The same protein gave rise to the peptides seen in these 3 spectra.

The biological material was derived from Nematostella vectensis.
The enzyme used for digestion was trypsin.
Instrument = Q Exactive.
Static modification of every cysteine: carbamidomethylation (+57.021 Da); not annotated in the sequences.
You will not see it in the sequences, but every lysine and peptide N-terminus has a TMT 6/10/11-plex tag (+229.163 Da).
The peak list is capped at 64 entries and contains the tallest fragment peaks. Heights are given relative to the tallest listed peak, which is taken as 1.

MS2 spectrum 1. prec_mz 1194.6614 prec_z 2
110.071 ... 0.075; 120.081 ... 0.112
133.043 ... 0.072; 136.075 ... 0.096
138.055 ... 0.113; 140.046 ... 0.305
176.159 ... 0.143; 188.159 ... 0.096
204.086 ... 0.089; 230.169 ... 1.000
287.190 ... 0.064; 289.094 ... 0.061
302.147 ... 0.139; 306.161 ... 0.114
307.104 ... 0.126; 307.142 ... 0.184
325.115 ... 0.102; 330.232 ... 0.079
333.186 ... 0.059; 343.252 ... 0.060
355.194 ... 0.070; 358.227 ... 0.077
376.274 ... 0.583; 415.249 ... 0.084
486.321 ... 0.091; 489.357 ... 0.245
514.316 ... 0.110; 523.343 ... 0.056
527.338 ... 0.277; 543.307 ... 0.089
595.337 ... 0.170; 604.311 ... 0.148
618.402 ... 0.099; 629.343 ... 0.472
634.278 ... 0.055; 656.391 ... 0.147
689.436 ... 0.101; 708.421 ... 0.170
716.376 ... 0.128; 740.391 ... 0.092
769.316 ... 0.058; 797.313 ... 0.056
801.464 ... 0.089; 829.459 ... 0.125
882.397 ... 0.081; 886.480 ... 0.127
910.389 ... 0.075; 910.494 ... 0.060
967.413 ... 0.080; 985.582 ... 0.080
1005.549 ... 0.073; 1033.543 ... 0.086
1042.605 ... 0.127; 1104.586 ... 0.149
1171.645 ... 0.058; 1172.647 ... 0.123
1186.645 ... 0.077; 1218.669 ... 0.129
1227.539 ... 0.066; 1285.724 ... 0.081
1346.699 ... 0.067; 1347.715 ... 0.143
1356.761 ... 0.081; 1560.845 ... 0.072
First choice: GAGVDSLGFAIEGPAQAEIK
Estimated confidence: very strong
Fragment assignments: 376.274 y1, 489.357 y2, 618.402 y3, 689.436 y4, 985.582 y7, 1042.605 y8, 1171.645 y9, 287.190 b1, 358.227 b2, 415.249 b3, 514.316 b4, 629.343 b5, 716.376 b6, 829.459 b7, 886.480 b8, 1033.543 b9, 1104.586 b10, 1346.699 b12, 330.232 a2, 486.321 a4, 801.464 a7, 1005.549 a9, 120.081 F immonium, 230.169 cleaved tag

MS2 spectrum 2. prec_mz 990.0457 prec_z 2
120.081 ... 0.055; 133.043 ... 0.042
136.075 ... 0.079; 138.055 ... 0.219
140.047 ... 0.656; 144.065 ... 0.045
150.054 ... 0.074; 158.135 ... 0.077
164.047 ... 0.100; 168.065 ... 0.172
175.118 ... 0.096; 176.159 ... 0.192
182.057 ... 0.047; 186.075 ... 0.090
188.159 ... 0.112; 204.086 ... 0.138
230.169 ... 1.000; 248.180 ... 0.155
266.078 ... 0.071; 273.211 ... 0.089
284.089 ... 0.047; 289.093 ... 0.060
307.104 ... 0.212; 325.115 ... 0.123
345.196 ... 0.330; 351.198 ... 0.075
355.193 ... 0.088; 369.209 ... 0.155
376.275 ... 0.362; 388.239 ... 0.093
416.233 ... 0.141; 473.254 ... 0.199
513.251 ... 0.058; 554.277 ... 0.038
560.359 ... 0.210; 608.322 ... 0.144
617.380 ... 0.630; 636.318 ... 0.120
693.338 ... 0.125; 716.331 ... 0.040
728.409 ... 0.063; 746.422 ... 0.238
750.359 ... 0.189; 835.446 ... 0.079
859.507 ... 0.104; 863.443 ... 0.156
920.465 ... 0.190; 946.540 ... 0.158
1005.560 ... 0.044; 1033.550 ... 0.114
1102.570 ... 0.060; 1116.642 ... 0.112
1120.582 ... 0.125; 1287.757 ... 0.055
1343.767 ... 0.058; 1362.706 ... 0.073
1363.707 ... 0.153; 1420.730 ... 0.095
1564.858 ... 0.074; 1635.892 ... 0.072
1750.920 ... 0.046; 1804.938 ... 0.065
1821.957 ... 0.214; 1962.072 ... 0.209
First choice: DAGYGGLGLSIEGPSK
Estimated confidence: very strong
Fragment assignments: 376.275 y1, 560.359 y3, 617.380 y4, 746.422 y5, 859.507 y6, 946.540 y7, 1116.642 y9, 1343.767 y12, 345.196 b1, 416.233 b2, 473.254 b3, 636.318 b4, 693.338 b5, 750.359 b6, 863.443 b7, 920.465 b8, 1033.550 b9, 1120.582 b10, 1362.706 b12, 728.409 y5-18, 1102.570 b10-18, 388.239 a2, 608.322 a4, 835.446 a7, 1005.560 a9, 136.075 Y immonium, 230.169 cleaved tag

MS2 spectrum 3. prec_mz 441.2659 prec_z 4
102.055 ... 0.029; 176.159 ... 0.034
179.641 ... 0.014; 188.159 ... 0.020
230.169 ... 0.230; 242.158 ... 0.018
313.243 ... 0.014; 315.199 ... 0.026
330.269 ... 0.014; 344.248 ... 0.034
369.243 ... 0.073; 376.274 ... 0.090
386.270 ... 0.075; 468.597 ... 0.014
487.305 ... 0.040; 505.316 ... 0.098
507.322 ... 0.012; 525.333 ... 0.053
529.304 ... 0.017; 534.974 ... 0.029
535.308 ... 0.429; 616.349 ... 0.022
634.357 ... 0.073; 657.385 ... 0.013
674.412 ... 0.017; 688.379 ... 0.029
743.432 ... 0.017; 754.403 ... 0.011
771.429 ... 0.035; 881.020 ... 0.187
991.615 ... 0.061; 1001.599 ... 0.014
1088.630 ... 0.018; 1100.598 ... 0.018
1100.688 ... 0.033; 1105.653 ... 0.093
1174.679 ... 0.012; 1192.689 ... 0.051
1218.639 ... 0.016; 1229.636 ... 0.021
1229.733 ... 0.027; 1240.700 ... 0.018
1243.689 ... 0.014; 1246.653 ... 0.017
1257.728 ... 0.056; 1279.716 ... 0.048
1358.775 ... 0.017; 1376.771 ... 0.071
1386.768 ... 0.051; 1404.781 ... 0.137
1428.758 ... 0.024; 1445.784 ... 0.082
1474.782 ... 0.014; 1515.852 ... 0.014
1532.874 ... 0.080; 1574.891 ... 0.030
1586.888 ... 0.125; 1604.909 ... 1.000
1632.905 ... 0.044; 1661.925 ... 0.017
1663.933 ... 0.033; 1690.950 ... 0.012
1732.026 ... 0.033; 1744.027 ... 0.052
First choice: RPSSNKEEK
Estimated confidence: very strong
Fragment assignments: 376.274 y1, 505.316 y2, 634.357 y3, 991.615 y4, 1105.653 y5, 1192.689 y6, 1279.716 y7, 1376.771 y8, 386.270 b1, 657.385 b4, 771.429 b5, 1257.728 b7, 1386.768 b8, 487.305 y2-18, 616.349 y3-18, 1088.630 y5-17, 1174.679 y6-18, 1358.775 y8-18, 754.403 b5-17, 1240.700 b7-17, 743.432 a5, 1229.733 a7, 688.379 SNKE internal, 102.055 E immonium, 230.169 cleaved tag

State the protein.
Calponin-homology (CH) domain-containing protein (NEMVEDRAFT_v1g239614, A7RNL3).